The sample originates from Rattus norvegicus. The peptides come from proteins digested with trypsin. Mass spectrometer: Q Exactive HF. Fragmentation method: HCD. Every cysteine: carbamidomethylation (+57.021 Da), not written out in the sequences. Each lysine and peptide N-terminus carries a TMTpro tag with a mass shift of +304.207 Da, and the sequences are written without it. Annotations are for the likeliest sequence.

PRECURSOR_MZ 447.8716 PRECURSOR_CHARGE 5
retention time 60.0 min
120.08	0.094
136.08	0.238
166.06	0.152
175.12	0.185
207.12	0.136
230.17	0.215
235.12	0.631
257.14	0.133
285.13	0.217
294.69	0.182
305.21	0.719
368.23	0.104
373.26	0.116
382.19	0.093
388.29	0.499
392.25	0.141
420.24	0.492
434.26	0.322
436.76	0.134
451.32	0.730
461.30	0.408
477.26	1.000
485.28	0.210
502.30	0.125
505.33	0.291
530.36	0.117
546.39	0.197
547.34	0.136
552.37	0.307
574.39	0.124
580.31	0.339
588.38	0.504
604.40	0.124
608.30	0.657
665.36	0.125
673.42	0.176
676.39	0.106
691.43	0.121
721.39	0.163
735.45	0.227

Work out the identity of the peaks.
451.32 y1 | 588.38 y2 | 294.69 y2^2+ | 735.45 y3 | 368.23 y3^2+ | 436.76 y4^2+ | 485.28 y5^2+ | 420.24 b1 | 477.26 b2 | 608.30 b3 | 721.39 b4 | 392.25 a1 | 580.31 a3 | 207.12 int. PH-CO | 235.12 int. PH | 257.14 int. HF-CO | 285.13 int. HF | 382.19 int. PHF | 530.36 int. KP | 546.39 int. LK | 120.08 immonium F | 305.21 tag ion

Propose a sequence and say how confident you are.
N[Deamidated]GMILKPHFHK
Confidence in the match: very high

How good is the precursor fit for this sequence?
Using the theoretical m/z of 447.8709, one obtains an error of +1.6 ppm.

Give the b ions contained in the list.
b1, b2, b3 and b4.

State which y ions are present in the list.
y1, y2, y3, y4 and y5.

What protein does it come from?
Large ribosomal subunit protein eL13 (Rpl13, P41123), residues 6 to 16; the same sequence is also encoded elsewhere (other genes: 4).